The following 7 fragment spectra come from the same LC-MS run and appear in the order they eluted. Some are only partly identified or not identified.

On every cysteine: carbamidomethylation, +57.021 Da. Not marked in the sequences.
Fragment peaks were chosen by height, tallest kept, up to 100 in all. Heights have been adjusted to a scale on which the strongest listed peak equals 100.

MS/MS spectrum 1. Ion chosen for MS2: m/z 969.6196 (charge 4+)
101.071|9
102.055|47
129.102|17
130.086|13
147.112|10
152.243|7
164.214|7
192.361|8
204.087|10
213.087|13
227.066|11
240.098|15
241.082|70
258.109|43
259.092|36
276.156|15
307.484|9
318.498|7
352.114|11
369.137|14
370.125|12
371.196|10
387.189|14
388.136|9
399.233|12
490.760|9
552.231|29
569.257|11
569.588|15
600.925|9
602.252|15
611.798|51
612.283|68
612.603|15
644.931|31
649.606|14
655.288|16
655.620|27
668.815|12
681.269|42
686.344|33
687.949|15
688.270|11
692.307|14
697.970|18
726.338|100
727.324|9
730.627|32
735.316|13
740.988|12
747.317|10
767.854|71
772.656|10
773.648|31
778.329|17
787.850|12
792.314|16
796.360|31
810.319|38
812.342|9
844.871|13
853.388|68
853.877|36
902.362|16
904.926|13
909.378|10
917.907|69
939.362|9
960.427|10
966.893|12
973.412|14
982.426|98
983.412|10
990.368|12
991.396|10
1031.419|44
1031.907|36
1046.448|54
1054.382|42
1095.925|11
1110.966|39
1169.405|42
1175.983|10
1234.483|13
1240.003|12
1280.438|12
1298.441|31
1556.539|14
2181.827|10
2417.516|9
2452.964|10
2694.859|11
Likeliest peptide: RLEGTEHRQDNDT(ph)GNEEQEEEEDDEEEM(ox)EEK picked at isotope +1
Estimated probability: 95%
Modifications: phosphorylation on T13 and oxidation on M28
Chemical formula: C146H225N44O76PS
Protein: Probable ATP-dependent RNA helicase DDX10 (DDX10, Q13206)
Position in protein: 565-595
Marked peaks: {"147.112": "y1", "276.156": "y2", "552.231": "y4", "681.269": "y5", "810.319": "y6", "939.362": "y7", "1054.382": "y8", "1169.405": "y9", "1298.441": "y10", "1556.539": "y12", "399.233": "b3", "686.344": "b6", "611.798": "b10^2", "668.815": "b11^2", "726.338": "b12^2", "902.362": "b15^2", "966.893": "b16^2", "644.931": "b16^3", "1031.419": "b17^2", "687.949": "b17^3", "730.627": "b18^3", "773.648": "b19^3", "129.102": "y1-18", "130.086": "y1-17", "387.189": "y3-18", "792.314": "y6-18", "1280.438": "y10-18", "767.854": "b13-98^2", "796.360": "b14-98^2", "853.388": "b15-98^2", "917.907": "b16-98^2", "982.426": "b17-98^2", "1046.448": "b18-98^2", "1110.966": "b19-98^2", "1240.003": "b21-98^2", "240.098": "int EQ-18", "241.082": "int EE-18", "258.109": "int EQ", "259.092": "int EE", "370.125": "int EEE-18", "388.136": "int EEE", "101.071": "Imm-Q", "102.055": "Imm-E"}

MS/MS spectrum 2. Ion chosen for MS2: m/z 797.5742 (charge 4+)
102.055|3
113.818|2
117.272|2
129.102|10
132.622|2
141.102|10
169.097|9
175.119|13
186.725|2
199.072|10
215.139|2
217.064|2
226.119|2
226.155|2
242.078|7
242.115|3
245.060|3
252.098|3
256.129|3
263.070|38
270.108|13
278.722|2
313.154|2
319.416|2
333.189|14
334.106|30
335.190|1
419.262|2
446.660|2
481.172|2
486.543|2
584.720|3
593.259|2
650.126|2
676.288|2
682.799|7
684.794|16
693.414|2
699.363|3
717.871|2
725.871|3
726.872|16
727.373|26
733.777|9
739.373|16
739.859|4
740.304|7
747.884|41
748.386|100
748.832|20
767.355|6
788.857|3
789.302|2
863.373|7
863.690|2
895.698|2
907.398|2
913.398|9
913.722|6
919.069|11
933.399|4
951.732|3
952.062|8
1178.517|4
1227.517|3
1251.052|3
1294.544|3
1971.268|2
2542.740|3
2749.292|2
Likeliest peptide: M(ox)DAPASGSACSGLNKQEPGGSHGS(ph)ETEDTGR picked at isotope +1
Estimated probability: 50%
Other candidates: M(ox)DAPASGSACSGLNKQEPGGSHGSET(ph)EDTGR picked at isotope +1 (prob. 30%); something unlisted (prob. 20%)
The site of the modification is ambiguous.
Protein: G patch domain-containing protein 8 (GPATCH8, Q9UKJ3)
Position in protein: 630-660
Marked peaks, taking the likeliest candidate: {"175.119": "y1", "333.189": "y3", "584.720": "y10^2", "733.777": "y14^2", "1227.517": "y23^2", "895.698": "y26^3", "951.732": "y28^3", "263.070": "b2", "334.106": "b3", "933.399": "y9-98", "684.794": "y14-98^2", "789.302": "y15-18^2", "1178.517": "y23-98^2", "199.072": "b2-64", "245.060": "b2-18", "270.108": "b3-64", "256.129": "int PAS", "102.055": "Imm-E", "952.062": "y28^3 M+1"}

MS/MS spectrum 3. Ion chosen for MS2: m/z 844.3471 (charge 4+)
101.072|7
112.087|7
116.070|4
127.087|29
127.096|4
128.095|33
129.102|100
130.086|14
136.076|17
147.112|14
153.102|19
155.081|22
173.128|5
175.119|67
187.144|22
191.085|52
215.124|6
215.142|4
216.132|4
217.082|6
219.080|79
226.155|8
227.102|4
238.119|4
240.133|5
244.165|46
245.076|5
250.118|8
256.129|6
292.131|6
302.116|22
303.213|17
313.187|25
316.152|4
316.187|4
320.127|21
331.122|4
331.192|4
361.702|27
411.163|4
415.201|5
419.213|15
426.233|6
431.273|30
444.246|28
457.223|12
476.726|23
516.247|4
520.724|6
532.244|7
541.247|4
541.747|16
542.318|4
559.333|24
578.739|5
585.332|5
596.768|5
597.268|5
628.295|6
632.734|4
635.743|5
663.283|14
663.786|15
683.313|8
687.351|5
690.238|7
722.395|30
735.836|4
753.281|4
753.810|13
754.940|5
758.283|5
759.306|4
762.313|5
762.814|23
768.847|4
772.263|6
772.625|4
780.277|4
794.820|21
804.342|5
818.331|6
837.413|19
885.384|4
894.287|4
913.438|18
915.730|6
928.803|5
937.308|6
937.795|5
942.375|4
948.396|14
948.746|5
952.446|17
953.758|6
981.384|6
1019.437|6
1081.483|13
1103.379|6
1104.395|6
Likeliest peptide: M(ox)ATLTS(ph)GGEKPNKDLESCSDDDNQGSKS(ph)PK picked at isotope +2
Estimated probability: 45%
Other candidates: M(ox)ATLT(ph)SGGEKPNKDLESCSDDDNQGSKS(ph)PK picked at isotope +2 (prob. 20%); M(ox)ATLT(ph)SGGEKPN(deam)KDLESCSDDDNQGSKS(ph)PK picked at isotope +1 (prob. 20%); something unlisted (prob. 15%)
Protein: G patch domain-containing protein 4 (GPATCH4, Q5T3I0)
Position in protein: 112-141
Marked peaks, taking the likeliest candidate: {"147.112": "y1", "244.165": "y2", "411.163": "y3", "683.313": "y6", "520.724": "y9^2", "635.743": "y11^2", "981.384": "y17^2", "219.080": "b2", "320.127": "b3", "758.283": "b7", "129.102": "y1-18", "130.086": "y1-17", "226.155": "y2-18", "313.187": "y3-98", "585.332": "y6-98", "753.810": "y14-98^2", "818.331": "y15-98^2", "155.081": "b2-64", "256.129": "b3-64", "302.116": "b3-18", "415.201": "b4-18", "516.247": "b5-18", "191.085": "a2", "292.131": "a3", "316.187": "int TLT", "101.072": "Imm-Q"}

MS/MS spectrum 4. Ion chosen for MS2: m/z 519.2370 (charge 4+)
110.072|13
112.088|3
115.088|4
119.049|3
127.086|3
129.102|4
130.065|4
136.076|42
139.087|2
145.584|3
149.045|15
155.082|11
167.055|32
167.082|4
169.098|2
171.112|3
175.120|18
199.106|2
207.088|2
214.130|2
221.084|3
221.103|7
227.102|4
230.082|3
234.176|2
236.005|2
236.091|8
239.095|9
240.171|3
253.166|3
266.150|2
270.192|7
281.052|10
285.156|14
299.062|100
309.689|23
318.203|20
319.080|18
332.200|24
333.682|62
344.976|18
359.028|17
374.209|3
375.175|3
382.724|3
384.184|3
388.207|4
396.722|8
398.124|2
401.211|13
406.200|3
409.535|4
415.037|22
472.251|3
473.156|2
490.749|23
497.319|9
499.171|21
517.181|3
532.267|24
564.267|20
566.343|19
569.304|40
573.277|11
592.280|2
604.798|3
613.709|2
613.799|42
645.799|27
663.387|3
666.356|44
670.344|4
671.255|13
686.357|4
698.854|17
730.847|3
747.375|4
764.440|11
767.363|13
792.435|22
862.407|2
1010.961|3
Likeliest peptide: HT(ph)PTPGIYM(ox)GRPTYGSSR
Estimated probability: 99%
Modifications: phosphorylation on T2 and oxidation on M9
Chemical formula: C86H133N26O30PS
Protein: Transformer-2 protein homolog beta (TRA2B, P62995)
Position in protein: 200-217
Cleavage: one end was not made by the enzyme
Marked peaks: {"175.120": "y1", "406.200": "y4", "767.363": "y7", "384.184": "y7^2", "490.749": "y9^2", "564.267": "y10^2", "645.799": "y11^2", "730.847": "y13^2", "319.080": "b2", "517.181": "b4", "671.255": "b6", "532.267": "y10-64^2", "613.799": "y11-64^2", "698.854": "y13-64^2", "221.103": "b2-98", "398.124": "b3-18", "499.171": "b4-18", "573.277": "b6-98", "686.357": "b7-98", "110.072": "Imm-H", "112.088": "Imm-R-17", "136.076": "Imm-Y"}

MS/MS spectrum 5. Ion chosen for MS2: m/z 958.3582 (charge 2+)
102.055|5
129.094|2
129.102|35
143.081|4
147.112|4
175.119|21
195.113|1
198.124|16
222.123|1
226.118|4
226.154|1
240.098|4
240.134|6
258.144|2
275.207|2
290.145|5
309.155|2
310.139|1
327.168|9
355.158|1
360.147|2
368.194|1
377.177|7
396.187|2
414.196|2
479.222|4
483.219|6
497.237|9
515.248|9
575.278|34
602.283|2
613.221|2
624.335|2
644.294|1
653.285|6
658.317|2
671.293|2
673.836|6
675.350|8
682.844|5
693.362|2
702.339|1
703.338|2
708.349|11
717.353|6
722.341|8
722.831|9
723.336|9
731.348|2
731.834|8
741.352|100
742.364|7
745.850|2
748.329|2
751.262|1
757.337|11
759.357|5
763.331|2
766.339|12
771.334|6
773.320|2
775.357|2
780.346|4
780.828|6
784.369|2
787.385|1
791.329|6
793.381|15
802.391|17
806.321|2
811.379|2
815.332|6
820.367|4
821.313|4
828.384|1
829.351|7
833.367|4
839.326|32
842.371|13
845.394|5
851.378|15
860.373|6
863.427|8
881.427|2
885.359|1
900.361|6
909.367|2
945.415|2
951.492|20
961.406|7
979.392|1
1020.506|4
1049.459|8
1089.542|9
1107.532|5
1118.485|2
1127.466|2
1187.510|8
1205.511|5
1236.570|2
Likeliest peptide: TSS(ph)KESS(ph)PIPS(ph)PTSDR
Estimated probability: 70%
Other candidates: T(ph)SSKESS(ph)PIPS(ph)PTSDR (prob. 10%); TS(ph)SKESS(ph)PIPS(ph)PTSDR (prob. 10%)
The site of the modification is ambiguous.
Protein: Spectrin beta chain, non-erythrocytic 1 (SPTBN1, Q01082)
Position in protein: 2159-2174
Marked peaks, taking the likeliest candidate: {"175.119": "y1", "290.145": "y2", "377.177": "y3", "575.278": "y5", "839.326": "y7", "1049.459": "y9", "780.828": "y13^2", "613.221": "b5", "360.147": "y3-17", "644.294": "y6-98", "741.352": "y7-98", "821.313": "y7-18", "951.492": "y9-98", "1118.485": "y10-98", "1205.511": "y11-98", "731.834": "y13-98^2", "815.332": "y14-98^2", "515.248": "b5-98", "602.283": "b6-98", "909.367": "precursor-98^2", "102.055": "Imm-E"}

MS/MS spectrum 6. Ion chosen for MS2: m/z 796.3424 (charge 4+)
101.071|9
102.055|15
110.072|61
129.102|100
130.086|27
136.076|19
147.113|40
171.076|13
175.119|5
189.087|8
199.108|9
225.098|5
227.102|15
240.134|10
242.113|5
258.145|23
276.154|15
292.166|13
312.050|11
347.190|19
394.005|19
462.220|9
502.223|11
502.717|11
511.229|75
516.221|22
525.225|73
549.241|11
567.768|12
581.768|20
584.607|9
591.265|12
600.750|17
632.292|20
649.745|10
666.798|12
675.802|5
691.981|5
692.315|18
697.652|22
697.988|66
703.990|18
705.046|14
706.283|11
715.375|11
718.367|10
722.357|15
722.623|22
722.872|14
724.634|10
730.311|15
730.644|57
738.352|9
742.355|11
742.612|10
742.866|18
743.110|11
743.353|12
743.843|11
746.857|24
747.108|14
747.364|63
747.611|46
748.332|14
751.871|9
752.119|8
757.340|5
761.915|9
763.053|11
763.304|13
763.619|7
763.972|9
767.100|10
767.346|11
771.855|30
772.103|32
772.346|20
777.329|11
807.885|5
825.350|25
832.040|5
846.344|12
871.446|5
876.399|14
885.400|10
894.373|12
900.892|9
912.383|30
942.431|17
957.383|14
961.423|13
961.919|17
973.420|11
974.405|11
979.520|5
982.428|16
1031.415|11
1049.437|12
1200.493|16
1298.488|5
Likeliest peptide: YNRDFESHITSYKQNPEQS(ph)ADEDAEK picked at isotope +1
Estimated probability: 99%
Modifications: phosphorylation on S19
Chemical formula: C131H194N37O54P
Marked peaks: {"147.113": "y1", "276.154": "y2", "347.190": "y3", "462.220": "y4", "591.265": "y5", "706.283": "y6", "777.329": "y7", "1298.488": "y11", "649.745": "y11^2", "549.241": "b4", "825.350": "b6", "912.383": "b7", "1049.437": "b8", "525.225": "b8^2", "581.768": "b9^2", "632.292": "b10^2", "675.802": "b11^2", "757.340": "b12^2", "885.400": "b14^2", "942.431": "b15^2", "703.990": "b17^3", "129.102": "y1-18", "130.086": "y1-17", "258.145": "y2-18", "846.344": "y8-98", "974.405": "y9-98", "1200.493": "y11-98", "600.750": "y11-98^2", "961.423": "y17-98^2", "894.373": "b7-18", "1031.415": "b8-18", "516.221": "b8-18^2", "666.798": "b11-18^2", "748.332": "b12-18^2", "876.399": "b14-18^2", "101.071": "Imm-Q", "102.055": "Imm-E", "110.072": "Imm-H", "136.076": "Imm-Y", "961.919": "y17-98^2 M+1"}

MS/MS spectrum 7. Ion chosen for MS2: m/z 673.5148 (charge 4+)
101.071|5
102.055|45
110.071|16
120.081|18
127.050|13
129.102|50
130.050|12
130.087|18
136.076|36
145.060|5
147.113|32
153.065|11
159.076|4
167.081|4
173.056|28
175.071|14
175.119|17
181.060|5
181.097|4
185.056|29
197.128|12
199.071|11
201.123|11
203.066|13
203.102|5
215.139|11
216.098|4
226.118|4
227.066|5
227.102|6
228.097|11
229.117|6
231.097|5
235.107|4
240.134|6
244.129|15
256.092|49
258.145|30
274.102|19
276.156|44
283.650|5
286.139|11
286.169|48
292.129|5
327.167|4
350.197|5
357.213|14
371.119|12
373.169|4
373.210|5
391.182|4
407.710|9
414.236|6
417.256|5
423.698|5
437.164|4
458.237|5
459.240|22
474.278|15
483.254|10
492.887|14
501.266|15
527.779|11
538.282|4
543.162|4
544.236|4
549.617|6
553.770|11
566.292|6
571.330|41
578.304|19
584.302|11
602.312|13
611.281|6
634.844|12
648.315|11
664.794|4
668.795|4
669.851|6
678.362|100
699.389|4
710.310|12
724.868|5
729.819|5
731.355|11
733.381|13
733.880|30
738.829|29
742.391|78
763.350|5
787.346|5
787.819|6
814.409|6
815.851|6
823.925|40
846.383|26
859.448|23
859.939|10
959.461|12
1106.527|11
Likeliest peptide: KDLGSTEDGDGT(ph)DDFLT(ph)DKEDEK picked at isotope +1
Estimated probability: 98%
Modifications: phosphorylation on T12 and phosphorylation on T17
Chemical formula: C103H162N26O54P2
Protein: Surfeit locus protein 2 (SURF2, Q15527)
Position in protein: 179-201
Marked peaks: {"147.113": "y1", "276.156": "y2", "391.182": "y3", "648.315": "y5", "763.350": "y6", "244.129": "b2", "357.213": "b3", "414.236": "b4", "501.266": "b5", "602.312": "b6", "731.355": "b7", "846.383": "b8", "423.698": "b8^2", "129.102": "y1-18", "130.087": "y1-17", "258.145": "y2-18", "373.169": "y3-18", "959.461": "y8-98", "1106.527": "y9-98", "553.770": "y9-98^2", "611.281": "y10-98^2", "668.795": "y11-98^2", "787.819": "y13-98^2", "226.118": "b2-18", "227.102": "b2-17", "483.254": "b5-18", "584.302": "b6-18", "286.139": "int DLG", "102.055": "Imm-E", "120.081": "Imm-F"}

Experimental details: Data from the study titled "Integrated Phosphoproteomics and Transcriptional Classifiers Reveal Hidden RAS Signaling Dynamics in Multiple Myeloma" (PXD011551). Biological source: Homo sapiens. Phosphoproteomics of human multiple myeloma cell lines to study RAS-related signaling. Here two lines, MM.1S and AMO-1, are profiled in three biological replicates each, label-free. Conditions of this sample: health: multiple myeloma; strain: AMO-1; extract: phosphopeptide enrichment (Fe3+-IMAC). Digestion enzyme: trypsin. Data were collected with HCD fragmentation on Q Exactive Plus.